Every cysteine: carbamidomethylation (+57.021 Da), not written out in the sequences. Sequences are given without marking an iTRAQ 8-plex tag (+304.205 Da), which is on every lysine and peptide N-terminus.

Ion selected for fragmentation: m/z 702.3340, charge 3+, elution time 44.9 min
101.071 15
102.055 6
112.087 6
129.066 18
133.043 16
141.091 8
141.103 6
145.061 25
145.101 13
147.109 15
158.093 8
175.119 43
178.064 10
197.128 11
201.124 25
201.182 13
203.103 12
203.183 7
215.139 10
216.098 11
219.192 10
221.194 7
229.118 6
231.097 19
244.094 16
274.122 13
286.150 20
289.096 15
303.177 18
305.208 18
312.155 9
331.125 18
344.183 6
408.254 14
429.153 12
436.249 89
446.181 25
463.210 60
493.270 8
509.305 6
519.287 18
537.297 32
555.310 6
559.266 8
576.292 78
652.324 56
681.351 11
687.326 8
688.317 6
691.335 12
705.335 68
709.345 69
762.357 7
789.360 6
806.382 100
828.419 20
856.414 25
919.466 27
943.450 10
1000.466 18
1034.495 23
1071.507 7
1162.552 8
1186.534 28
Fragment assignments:
ion	m/z
y1 +R	175.119
y2 +Q	303.177
y3 +C	463.210
y4 +I	576.292
y5 +E	705.335
y6 +T	806.382
y7 +L	919.466
y8 +D	1034.495
y10 +GA	1162.552
b1 +M	436.249
b2 +T	537.297
b3 +N[Deamidated]	652.324
b4 +G	709.345
b5 +F	856.414
b6 +S	943.450
b7 +G	1000.466
b8 +A	1071.507
b9 +D	1186.534
y1-NH3	158.093
y2-NH3	286.150
y3-NH3	446.181
y4-NH3	559.266
y5-H2O	687.326
y6-NH3	789.360
b2-H2O	519.287
b4-H2O	691.335
a1	408.254
a2	509.305
a4	681.351
a5	828.419
int. GA	129.066
int. SG	145.061
int. LT-H2O	197.128
int. DL-CO	201.124
int. TE-CO	203.103
int. LT	215.139
int. SGA	216.098
int. DL	229.118
int. TE	231.097
int. GAD	244.094
int. IC	274.122
int. CQ	289.096
int. SGAD	331.125
int. LTE	344.183
Q immonium	101.071
E immonium	102.055
R-NH3 immonium	112.087
C(cam) immonium	133.043
Ranking:
1) MTN[Deamidated]GFSGADLTEICQR, confident, 99%
Modified residues: deamidation on N3
Formula: C80[13C]7H141N24[15N]O31S2
Error: -3.3 ppm
Matched intensity: 88%
Bonds covered: 15 of 15
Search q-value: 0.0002

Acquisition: The sample derives from Capra hircus. Sample conditions: strain: Anhui white goat; material: ovary; itraq mix: prepubertal and pubertal ovaries. Digestion was done with trypsin. Recorded on Q Exactive HF.